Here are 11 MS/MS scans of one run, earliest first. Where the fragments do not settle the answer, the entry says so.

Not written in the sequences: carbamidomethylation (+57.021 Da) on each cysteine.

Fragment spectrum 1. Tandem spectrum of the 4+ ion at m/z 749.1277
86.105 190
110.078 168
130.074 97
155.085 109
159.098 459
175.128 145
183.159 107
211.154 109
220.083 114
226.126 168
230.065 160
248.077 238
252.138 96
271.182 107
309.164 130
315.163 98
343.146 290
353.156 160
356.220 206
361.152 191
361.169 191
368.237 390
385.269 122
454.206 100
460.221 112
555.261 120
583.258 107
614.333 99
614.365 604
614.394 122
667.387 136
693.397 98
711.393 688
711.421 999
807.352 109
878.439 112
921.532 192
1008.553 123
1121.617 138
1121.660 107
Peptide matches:
- CSIVDTWWQTETGGHIISPLPGATPIR isolated at M+1 (85%)
Molecular formula: C134H206N36O40S
Backbone bonds with an ion: 9 of 26
Organism: Helicobacter pylori
Measured neutral mass: 2992.482 Da (M+1 peak)
Fragment annotation: {"int(PG)": 155.085, "a2": 220.083, "b2-H2O": 230.065, "b2": 248.077, "y2-NH3": 271.182, "b3-H2O": 343.146, "int(TGGH)": 353.156, "y7^2": 356.220, "b3": 361.152, "y3-NH3": 368.237, "y3": 385.269, "b4": 460.221, "y6": 614.365, "y7-H2O": 693.397, "y7": 711.421, "y9": 921.532, "y10": 1008.553, "y11": 1121.660}

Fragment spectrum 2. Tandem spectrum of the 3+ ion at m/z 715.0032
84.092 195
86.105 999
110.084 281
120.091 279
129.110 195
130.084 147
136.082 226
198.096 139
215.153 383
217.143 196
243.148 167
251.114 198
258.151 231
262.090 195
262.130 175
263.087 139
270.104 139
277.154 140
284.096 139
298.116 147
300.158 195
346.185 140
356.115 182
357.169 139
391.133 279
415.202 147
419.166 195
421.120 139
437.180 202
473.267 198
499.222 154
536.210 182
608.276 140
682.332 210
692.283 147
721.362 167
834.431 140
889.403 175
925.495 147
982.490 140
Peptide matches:
- TCEMLGIELLEGDYELEK isolated at M+1 (50%)
Measured neutral mass: 2141.988 Da (M+1 peak)
Fragment annotation: {"y1-NH3": 130.084, "y2-H2O": 258.151, "b2": 262.090, "b3": 391.133, "b6": 692.283}

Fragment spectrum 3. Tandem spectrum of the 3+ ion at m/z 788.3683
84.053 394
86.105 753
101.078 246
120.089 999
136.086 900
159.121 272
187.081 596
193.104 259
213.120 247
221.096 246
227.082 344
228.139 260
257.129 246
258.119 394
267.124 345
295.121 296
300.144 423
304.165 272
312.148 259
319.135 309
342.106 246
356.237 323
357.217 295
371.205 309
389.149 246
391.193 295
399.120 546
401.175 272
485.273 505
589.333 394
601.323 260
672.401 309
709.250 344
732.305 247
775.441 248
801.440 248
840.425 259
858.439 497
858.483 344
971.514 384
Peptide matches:
- VAFM[Oxidation]PWN[Deamidated]GYNFEDAIVVSER isolated at M+2 (35%)
- VAFM[Oxidation]PWNGYNFEDAIVVSER isolated at M+3 (15%)
- VAFM[Oxidation]PWNGYN[Deamidated]FEDAIVVSER isolated at M+2 (5%)
The 1 Da shift has two readings: isotope or deamidation.
Measured neutral mass: 2362.083 Da (M+2 peak)
Fragment annotation for the leading candidate: {"y2": 304.165, "y3": 391.193, "y5": 589.333}

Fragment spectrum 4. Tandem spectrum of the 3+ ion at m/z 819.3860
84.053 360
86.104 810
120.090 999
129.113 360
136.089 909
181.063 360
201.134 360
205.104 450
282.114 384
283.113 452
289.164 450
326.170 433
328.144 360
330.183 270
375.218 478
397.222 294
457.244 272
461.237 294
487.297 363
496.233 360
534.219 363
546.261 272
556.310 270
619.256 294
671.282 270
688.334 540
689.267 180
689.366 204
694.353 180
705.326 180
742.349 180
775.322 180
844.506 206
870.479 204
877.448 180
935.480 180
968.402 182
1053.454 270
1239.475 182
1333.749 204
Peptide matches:
- AQGNLSEYDILDMQFALEQNR isolated at M+1 (45%)
- AQGN[Deamidated]LSEYDILDMQFALEQNR (5%)
The 1 Da shift has two readings: isotope or deamidation.
Measured neutral mass: 2455.136 Da (M+1 peak)
Fragment annotation for the leading candidate: {"imm(R)": 129.113, "y2": 289.164, "y5^2": 330.183, "y4": 546.261, "y7": 877.448}

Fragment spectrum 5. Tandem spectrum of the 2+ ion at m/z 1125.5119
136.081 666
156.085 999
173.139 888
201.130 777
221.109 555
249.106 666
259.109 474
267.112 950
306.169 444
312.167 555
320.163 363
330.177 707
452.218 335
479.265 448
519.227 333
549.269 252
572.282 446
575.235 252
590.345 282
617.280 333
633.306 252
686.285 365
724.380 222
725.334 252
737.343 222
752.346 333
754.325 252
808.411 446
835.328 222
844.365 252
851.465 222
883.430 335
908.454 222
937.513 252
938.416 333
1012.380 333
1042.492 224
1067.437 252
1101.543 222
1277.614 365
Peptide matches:
- SIEEIVHEM[Oxidation]QEYILSFEH isolated at M+1 (60%)
- SIEEIVHEM[Oxidation]Q[Deamidated]EYILSFEH (20%)
The 1 Da shift has two readings: isotope or deamidation.
Measured neutral mass: 2249.009 Da (M+1 peak)
Fragment annotation for the leading candidate: {"b2": 201.130, "y2-H2O": 267.112, "b3-H2O": 312.167, "b3": 330.177, "int(EIVH)": 479.265, "y4": 519.227, "b5": 572.282, "b7": 808.411, "y7": 908.454, "b11-CH4SO": 1277.614}

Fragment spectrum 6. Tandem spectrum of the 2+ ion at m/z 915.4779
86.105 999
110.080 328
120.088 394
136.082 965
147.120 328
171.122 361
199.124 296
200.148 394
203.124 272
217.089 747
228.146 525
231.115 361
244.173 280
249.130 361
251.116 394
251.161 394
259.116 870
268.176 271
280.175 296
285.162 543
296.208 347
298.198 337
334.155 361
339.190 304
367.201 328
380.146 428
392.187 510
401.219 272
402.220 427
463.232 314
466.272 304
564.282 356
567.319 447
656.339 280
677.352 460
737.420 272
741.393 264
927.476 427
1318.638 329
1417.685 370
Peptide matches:
- TDYLAVMQGLGLTVGYK isolated at M+1 (85%)
Molecular formula: C83H133N19O25S
Backbone bonds with an ion: 8 of 16
Measured neutral mass: 1828.941 Da (M+1 peak)
Fragment annotation: {"y1": 147.120, "b2": 217.089, "y3": 367.201, "b3": 380.146, "y4": 466.272, "b5": 564.282, "y5": 567.319, "y7": 737.420}

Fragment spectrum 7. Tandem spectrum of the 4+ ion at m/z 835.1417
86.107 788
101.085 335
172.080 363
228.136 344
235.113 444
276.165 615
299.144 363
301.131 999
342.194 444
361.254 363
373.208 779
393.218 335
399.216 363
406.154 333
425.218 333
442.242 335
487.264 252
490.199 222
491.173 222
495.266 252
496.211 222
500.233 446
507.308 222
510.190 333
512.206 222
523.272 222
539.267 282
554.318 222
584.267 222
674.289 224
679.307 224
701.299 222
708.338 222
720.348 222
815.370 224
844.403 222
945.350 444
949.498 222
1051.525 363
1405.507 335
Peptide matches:
- NGEMLIVMDDEDRENEGDLVLAGIFSTPEK isolated at M+1 (30%)
- N[Deamidated]GEMLIVMDDEDRENEGDLVLAGIFSTPEK (20%)
- NGEMLIVMDDEDREN[Deamidated]EGDLVLAGIFSTPEK (5%)
The 1 Da shift has two readings: isotope or deamidation.
Measured neutral mass: 3336.538 Da (M+1 peak)
Fragment annotation for the leading candidate: {"y2": 276.165, "y3": 373.208, "y10-NH3^2": 523.272, "y6": 708.338, "b14-H2O^2": 815.370, "y9": 949.498}

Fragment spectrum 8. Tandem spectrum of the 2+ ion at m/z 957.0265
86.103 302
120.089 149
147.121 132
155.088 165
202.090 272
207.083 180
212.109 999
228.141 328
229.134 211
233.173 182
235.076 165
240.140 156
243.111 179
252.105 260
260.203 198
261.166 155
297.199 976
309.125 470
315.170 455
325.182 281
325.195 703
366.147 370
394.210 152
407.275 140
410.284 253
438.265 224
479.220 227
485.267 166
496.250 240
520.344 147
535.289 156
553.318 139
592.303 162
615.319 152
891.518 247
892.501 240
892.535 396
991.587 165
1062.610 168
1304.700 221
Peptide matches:
- GNPGGLLNQAVGLSN[Deamidated]LFIK (85%)
Molecular formula: C86H141N23O26
Backbone bonds with an ion: 8 of 18
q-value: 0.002
Measured neutral mass: 1912.038 Da
Fragment annotation: {"b3-NH3": 252.105, "y2": 260.203, "b4-NH3": 309.125, "int(PGGL)": 325.182, "b5-NH3": 366.147, "y3": 407.275, "int(PGGLL)": 438.265, "b6-NH3": 479.220, "b6": 496.250, "y4": 520.344, "b7-NH3": 592.303, "y8": 892.501, "y9": 991.587, "y10": 1062.610, "y12": 1304.700}

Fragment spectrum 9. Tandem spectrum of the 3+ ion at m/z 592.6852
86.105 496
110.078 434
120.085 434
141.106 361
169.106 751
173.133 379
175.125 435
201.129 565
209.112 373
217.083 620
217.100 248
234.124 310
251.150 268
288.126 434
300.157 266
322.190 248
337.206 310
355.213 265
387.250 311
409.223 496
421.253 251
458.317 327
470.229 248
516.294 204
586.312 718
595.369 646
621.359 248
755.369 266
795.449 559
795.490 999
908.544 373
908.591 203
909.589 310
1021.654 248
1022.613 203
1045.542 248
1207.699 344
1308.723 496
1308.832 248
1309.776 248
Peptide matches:
- PAVSITDALLSLHALVR (99%)
Molecular formula: C80H138N22O23
Backbone bonds with an ion: 8 of 16
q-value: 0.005
Measured neutral mass: 1775.034 Da
Fragment annotation: {"a2": 141.106, "y1": 175.125, "int(DAL)": 300.157, "int(LHA)": 322.190, "int(SLHA)": 409.223, "int(HALV)": 421.253, "y4": 458.317, "y5": 595.369, "b8": 755.369, "y7": 795.490, "y8": 908.591, "y9": 1021.654, "y11": 1207.699, "y12": 1308.723}

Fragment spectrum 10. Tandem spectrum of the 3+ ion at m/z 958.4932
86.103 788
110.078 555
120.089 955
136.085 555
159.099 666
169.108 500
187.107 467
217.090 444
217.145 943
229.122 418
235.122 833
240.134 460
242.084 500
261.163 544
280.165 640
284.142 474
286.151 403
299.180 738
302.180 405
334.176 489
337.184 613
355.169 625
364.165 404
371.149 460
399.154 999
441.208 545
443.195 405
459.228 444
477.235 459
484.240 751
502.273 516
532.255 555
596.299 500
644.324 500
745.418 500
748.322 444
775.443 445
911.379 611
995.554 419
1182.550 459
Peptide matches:
- MLSEFLLANPHVLLISAIYTNDNER (50%)
- MLSEFLLANPHVLLISAIYTN[Deamidated]NNER (10%)
The evidence is split between these peptides.
Measured neutral mass: 2872.458 Da
Fragment annotation for the leading candidate: {"a2": 217.145, "y2-H2O": 286.151, "b4-H2O": 443.195, "y6": 748.322, "y7": 911.379, "y10": 1182.550}

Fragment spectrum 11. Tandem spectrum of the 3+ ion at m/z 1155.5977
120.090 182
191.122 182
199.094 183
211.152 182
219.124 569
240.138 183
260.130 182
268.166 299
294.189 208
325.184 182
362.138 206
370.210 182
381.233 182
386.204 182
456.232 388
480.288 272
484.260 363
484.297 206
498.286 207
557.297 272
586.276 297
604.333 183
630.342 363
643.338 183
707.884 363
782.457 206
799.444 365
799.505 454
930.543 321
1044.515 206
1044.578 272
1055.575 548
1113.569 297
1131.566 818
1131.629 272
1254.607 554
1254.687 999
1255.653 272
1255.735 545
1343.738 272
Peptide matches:
- FPLGISFPAGSGLVAFAAVTGTM[Oxidation]PLNMPESVLVR isolated at M+2 (60%)
Measured neutral mass: 3463.771 Da (M+2 peak)
Fragment annotation: {"int(PLG)": 268.166, "int(PLN)": 325.184, "int(PLNM)": 456.232, "y7-NH3": 782.457, "y7": 799.444, "b9": 930.543, "y9": 1044.578, "b12-H2O": 1113.569, "b12": 1131.566, "y11": 1254.687, "b14": 1343.738}

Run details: Sample conditions: organism: Helicobacter pylori. The protease here was trypsin.